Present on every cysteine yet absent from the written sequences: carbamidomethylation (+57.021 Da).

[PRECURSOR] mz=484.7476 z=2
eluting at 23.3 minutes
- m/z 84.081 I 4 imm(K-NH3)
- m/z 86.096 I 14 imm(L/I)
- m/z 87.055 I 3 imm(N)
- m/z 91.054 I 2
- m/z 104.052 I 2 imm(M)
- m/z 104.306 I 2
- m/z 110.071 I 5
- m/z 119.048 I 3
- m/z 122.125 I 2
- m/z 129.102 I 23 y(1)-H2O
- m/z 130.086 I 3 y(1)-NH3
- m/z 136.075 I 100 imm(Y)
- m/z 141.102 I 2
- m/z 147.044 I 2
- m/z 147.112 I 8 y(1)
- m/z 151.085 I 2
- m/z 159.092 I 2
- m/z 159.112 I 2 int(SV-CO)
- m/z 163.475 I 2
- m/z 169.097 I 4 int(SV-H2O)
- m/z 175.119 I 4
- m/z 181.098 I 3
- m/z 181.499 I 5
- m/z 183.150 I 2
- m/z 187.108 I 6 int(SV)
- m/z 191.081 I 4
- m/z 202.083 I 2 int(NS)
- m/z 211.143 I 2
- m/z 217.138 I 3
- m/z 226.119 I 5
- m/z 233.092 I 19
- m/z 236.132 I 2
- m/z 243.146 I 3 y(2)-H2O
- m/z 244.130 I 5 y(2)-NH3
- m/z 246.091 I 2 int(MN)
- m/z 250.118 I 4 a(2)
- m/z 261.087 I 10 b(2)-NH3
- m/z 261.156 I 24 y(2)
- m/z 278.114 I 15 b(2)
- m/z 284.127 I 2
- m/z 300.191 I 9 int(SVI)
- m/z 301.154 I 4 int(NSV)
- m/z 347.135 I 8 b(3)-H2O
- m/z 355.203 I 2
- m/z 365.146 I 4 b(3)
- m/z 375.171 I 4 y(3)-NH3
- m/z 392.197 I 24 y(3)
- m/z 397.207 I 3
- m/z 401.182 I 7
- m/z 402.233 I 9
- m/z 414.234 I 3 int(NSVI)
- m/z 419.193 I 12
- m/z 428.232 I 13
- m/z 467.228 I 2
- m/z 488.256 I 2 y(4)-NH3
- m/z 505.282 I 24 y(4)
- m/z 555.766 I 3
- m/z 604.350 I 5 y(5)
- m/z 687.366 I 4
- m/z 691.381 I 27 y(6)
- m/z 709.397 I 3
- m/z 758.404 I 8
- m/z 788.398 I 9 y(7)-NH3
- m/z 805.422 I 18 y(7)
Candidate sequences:
#1 YNSVIMNK [secure, 99%]
Chemical formula: C42H69N11O13S
Theoretical neutral mass: 967.4797 Da
Error: +1.0 ppm
Matched intensity: 73%
Protein match: Kinesin heavy chain, putative (TGME49_273560, A0A125YU28)
Position in protein: 917-924
Organism: Toxoplasma gondii
Order not shown by the fragments: none

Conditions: organism=Toxoplasma gondii ME49. Sample details: strain: ME49; extract: in-gel tryptic digest. The peptides result from digestion with trypsin. Note that the instrument was Orbitrap Eclipse.